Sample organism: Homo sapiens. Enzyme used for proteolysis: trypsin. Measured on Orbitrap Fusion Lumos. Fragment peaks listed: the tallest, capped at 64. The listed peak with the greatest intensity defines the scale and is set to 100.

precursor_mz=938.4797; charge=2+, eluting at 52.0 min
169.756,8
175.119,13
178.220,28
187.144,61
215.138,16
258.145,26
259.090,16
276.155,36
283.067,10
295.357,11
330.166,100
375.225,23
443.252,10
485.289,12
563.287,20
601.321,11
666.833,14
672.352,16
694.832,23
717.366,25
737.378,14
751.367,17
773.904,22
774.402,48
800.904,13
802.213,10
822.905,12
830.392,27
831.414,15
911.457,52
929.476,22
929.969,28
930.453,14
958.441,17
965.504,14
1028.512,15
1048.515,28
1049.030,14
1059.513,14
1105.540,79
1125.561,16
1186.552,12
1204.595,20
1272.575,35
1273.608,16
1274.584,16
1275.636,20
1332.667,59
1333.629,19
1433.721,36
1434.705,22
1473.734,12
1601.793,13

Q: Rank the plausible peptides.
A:
  TLDLTGAVGHHGDNLVEK 99%

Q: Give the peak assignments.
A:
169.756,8 ?
175.119,13 ?
178.220,28 ?
187.144,61 a2
215.138,16 b2
258.145,26 y2-H2O
259.090,16 ?
276.155,36 y2
283.067,10 ?
295.357,11 ?
330.166,100 b3
375.225,23 y3
443.252,10 b4
485.289,12 ?
563.287,20 ?
601.321,11 b6
666.833,14 y13++
672.352,16 b7
694.832,23 b14++
717.366,25 y6
737.378,14 ?
751.367,17 b15++
773.904,22 y15++
774.402,48 y7
800.904,13 b16++
802.213,10 ?
822.905,12 y16-NH3++
830.392,27 ?
831.414,15 y16++
911.457,52 y8
929.476,22 parent-H2O++
929.969,28 parent-NH3++
930.453,14 ?
958.441,17 ?
965.504,14 b10
1028.512,15 ?
1048.515,28 y9
1049.030,14 ?
1059.513,14 ?
1105.540,79 y10
1125.561,16 ?
1186.552,12 ?
1204.595,20 y11
1272.575,35 ?
1273.608,16 ?
1274.584,16 ?
1275.636,20 y12
1332.667,59 y13
1333.629,19 ?
1433.721,36 y14
1434.705,22 ?
1473.734,12 ?
1601.793,13 ?

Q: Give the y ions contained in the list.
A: y2, y3, y6, y7, y8, y9, y10, y11, y12, y13, y14, y15 and y16.